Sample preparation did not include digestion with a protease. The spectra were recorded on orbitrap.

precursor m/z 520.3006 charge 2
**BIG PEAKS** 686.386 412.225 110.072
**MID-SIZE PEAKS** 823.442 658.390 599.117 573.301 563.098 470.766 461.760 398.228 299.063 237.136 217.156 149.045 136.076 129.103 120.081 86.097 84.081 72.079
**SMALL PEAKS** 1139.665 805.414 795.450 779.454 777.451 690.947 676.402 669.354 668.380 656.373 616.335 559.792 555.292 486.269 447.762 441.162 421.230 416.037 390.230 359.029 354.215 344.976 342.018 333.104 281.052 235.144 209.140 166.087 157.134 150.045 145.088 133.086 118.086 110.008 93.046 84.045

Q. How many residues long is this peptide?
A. 9 residues in total.

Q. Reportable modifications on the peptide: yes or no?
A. Nope.

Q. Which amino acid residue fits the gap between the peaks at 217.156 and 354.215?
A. The gap is 137.059, which matches histidine (H), residue mass 137.059.

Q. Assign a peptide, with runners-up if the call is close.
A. RLSESLHVV (99%)

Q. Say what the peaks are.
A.
72.08,imm(V)
84.05,imm(E-H2O)
86.10,imm(L/I)
110.07,imm(H)
118.09,y1
209.14,int HV-CO
217.16,y2
237.14,int HV
354.22,y3
412.23,b7^2
461.76,b8^2
486.27,b4
555.29,b5-H2O
573.30,b5
658.39,a6
668.38,b6-H2O
669.35,b6-NH3
686.39,b6
795.45,a7
823.44,b7

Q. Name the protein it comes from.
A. Biorientation of chromosomes in cell division protein 1-like 1 (BOD1L1, Q8NFC6), residues 633 to 641.

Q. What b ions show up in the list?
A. b4, b5, b6, b7 and b8.

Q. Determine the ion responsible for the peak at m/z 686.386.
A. m/z 686.386 is assigned as b6, that is, the first 6 residues (RLSESL), charge 1+.

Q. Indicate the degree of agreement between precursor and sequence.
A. The calculated m/z is 520.2984, so the error is +4.3 ppm.